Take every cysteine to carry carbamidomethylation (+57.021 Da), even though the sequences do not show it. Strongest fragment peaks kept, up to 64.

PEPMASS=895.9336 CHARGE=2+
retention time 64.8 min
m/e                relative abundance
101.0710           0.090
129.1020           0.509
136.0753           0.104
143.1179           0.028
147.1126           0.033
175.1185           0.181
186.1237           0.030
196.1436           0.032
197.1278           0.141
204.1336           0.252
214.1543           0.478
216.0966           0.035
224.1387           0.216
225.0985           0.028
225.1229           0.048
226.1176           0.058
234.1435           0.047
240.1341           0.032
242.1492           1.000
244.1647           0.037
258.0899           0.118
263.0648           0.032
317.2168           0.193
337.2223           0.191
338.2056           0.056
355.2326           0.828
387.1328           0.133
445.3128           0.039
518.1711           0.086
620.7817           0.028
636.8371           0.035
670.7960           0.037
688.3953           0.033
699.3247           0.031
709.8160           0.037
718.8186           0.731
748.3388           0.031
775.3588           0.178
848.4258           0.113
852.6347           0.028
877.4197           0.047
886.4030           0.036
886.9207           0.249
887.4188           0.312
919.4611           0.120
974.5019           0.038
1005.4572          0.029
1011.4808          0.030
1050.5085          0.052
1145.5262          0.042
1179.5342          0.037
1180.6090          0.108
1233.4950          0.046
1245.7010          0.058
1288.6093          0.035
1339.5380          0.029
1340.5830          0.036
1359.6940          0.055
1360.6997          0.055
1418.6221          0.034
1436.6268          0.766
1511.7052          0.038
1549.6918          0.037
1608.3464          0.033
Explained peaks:
242.1492 → b2
355.2326 → b3
1436.6268 → y12
718.8186 → y12^2+
129.1020 → y1-H2O
214.1543 → a2
887.4188 → precursor-NH3^2+
204.1336 → y2
886.9207 → precursor-H2O^2+
224.1387 → b2-H2O
317.2168 → y3
337.2223 → b3-H2O
775.3588 → y13^2+
387.1328 → int PCE
919.4611 → y8
258.0899 → int PC
848.4258 → y7
101.0710 → a1
518.1711 → int PCEM
338.2056 → b3-NH3
1050.5085 → y9
225.1229 → b2-NH3
445.3128 → y4
1179.5342 → y10
709.8160 → y12-H2O^2+
1418.6221 → y12-H2O
688.3953 → y6
147.1126 → y1
186.1237 → y2-H2O
Suggested sequence: QLLPCEMACNEKLGK
Match probability: 0.99
PTMs: only the fixed ones | Calculated mass: 1789.8525 Da | Bonds covered: 11 of 14 | Protein's organism: Homo sapiens

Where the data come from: The sample material stems from Homo sapiens. The sample: method: strong cation exchange fractionation; extract: strong cation exchange peptide fraction; fraction: SCX fraction 5. Protease for the digest: trypsin. The technique used to fragment the peptides was HCD.